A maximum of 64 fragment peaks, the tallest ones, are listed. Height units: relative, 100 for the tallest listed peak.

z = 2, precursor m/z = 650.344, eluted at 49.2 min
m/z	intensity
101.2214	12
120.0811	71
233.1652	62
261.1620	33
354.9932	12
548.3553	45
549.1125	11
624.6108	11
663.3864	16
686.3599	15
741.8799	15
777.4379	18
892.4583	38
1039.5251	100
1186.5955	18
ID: LFFDNDLRFL, confident
Formula: C63H90N14O16; Matched intensity: 84%; Backbone bonds with an ion: 6 of 9; Neutral mass: 1298.673 Da; Termini: one end was not made by the enzyme; Order not fixed by the main ion series: L7-L10
Interpreted peaks:
120.0811 F immonium
233.1652 a2
261.1620 b2
548.3553 y4
663.3864 y5
777.4379 y6
892.4583 y7
1039.5251 y8
1186.5955 y9

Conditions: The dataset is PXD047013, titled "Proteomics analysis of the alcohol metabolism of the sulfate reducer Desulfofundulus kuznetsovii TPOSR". Organism(s): Desulfofundulus sp. TPOSR. Recorded for this sample: strain: TPOSR (DSM 110707); genome: GCF_011393055.1; material: cells; treatment: methanol (20 mM) as electron donor; time: mid-exponential phase. Proteins were subjected to digestion with trypsin. Instrument = Orbitrap Exploris 480; fragmentation = HCD.